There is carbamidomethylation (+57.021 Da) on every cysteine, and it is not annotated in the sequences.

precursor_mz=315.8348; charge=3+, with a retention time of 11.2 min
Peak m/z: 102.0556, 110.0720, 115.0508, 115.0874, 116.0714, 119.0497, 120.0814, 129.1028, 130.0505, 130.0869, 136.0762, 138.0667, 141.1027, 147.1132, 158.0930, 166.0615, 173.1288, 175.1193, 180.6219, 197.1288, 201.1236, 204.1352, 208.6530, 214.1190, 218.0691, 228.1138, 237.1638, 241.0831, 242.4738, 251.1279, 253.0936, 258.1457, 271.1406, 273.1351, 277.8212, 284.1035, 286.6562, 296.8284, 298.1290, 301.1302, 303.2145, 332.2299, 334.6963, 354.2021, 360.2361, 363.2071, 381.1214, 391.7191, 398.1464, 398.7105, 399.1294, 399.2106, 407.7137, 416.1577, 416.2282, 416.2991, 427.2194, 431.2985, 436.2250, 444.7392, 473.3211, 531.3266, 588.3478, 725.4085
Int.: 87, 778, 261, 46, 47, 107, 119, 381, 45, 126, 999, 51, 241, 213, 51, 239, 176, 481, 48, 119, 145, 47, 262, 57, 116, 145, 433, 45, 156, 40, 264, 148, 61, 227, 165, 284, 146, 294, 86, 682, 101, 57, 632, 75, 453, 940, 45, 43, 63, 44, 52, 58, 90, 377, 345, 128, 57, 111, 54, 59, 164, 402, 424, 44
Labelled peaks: 110.0720: H immonium, 136.0762: Y immonium, 158.0930: y1-NH3, 175.1193: y1, 208.6530: y3(2+), 277.8212: y6(3+), 303.2145: y2, 334.6963: y5(2+), 398.1464: b3-NH3, 407.7137: y6-NH3(2+), 416.1577: internal YHD, 416.2282: y6(2+), 416.2991: y3, 531.3266: y4
Putative peptide: NYHDIKR - 0.99
Modified residues: none
Theoretical neutral mass: 944.4828 Da
Matched intensity: 37%
Bond coverage: 6 of 6
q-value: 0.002
Source protein: Spectrin beta chain, non-erythrocytic 1 (SPTBN1, Q01082)
Residues: 492-498
Taxon: Homo sapiens
Cleavage: one end was not made by the enzyme
Stretches of unproven order: none

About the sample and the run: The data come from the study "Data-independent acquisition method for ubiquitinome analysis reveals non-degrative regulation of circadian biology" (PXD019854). The analysed material came from Homo sapiens. Sample details: strain: U2OS; material: cells; treatment: MG132 (proteasome inhibitor); dose: 10 µM; time: 4 h; medium: DMEM with 10% fetal bovine serum; extract: diGly (K-ε-GG) antibody enrichment; fraction: pool P2. The peptides result from digestion with trypsin. Acquired on Q Exactive with HCD.